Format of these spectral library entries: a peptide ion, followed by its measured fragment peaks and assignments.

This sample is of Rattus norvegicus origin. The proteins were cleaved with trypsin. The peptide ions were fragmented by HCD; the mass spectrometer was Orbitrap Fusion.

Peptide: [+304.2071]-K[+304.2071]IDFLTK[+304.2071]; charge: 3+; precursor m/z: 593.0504
120.081 | 17 (immonium F)
173.498 | 34
230.170 | 70
232.177 | 14
233.180 | 45
305.214 | 53 (tag ion)
329.644 | 15
348.256 | 14
369.262 | 30 (b1^2+)
388.288 | 23
451.320 | 73 (y1)
483.317 | 85 (b3^2+)
552.368 | 52 (y2)
556.255 | 32
556.851 | 21 (b4^2+)
557.353 | 24 (b4^2+ isotope)
577.380 | 15
582.400 | 18
599.396 | 15
613.895 | 16
665.452 | 26 (y3)
737.472 | 15
774.994 | 14
805.491 | 24
808.503 | 23
809.006 | 56
809.506 | 100
811.514 | 67
812.517 | 98 (y4)
927.546 | 21 (y5)
1040.632 | 15 (y6)
1041.635 | 18 (y6 isotope)
1455.871 | 26
1456.866 | 28
1457.868 | 43
1462.889 | 16
1463.893 | 20
1466.903 | 21
1467.911 | 31
1469.907 | 25
P(correct): 99%

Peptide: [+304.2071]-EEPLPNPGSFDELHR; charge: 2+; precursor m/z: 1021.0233
173.501 | 48
175.119 | 81 (y1)
230.170 | 54
232.177 | 15
305.214 | 51 (tag ion)
312.178 | 12 (y2)
406.262 | 23 (a1)
418.299 | 17
425.262 | 23 (y3)
434.257 | 75 (b1)
442.274 | 14
451.320 | 43
475.320 | 14
535.305 | 21 (a2)
548.373 | 23
554.304 | 49 (y4)
563.300 | 87 (b2)
588.403 | 12
660.352 | 18 (b3)
662.368 | 12
711.344 | 15
745.441 | 32 (a4)
773.436 | 40 (b4)
823.445 | 12
916.009 | 24
916.511 | 30
917.013 | 100
919.470 | 22
957.610 | 12
984.532 | 23 (b6)
1012.513 | 14 (precursor-17^2+)
1025.631 | 21
1057.506 | 26 (y9)
1058.508 | 30 (y9 isotope)
1268.603 | 29 (y11)
1269.603 | 66
1478.740 | 16 (y13)
1479.740 | 46
1881.899 | 19
1884.904 | 24
P(correct): 99%

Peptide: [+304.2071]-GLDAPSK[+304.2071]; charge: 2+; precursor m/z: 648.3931
173.150 | 4
179.170 | 4
230.170 | 42
232.177 | 7
233.180 | 15
305.214 | 21 (tag ion)
362.236 | 28 (b1)
388.288 | 7
406.242 | 3
420.241 | 10
447.325 | 10 (a2)
451.320 | 26 (y1)
474.269 | 4
475.320 | 15 (b2)
477.278 | 3
480.288 | 4
481.286 | 4
492.346 | 3
538.352 | 9 (y2)
551.324 | 3
590.347 | 100 (b3)
617.394 | 3 (y3-18)
633.389 | 7 (a4)
635.405 | 75 (y3)
661.384 | 44 (b4)
706.442 | 54 (y4)
758.437 | 3 (b5)
821.469 | 9 (y5)
845.469 | 6 (b6)
863.479 | 3
876.547 | 4
934.552 | 4 (y6)
991.574 | 7
1066.618 | 6
1123.646 | 3
1134.645 | 14
1135.645 | 25
1138.656 | 20
1139.658 | 23
1140.663 | 31
P(correct): 99%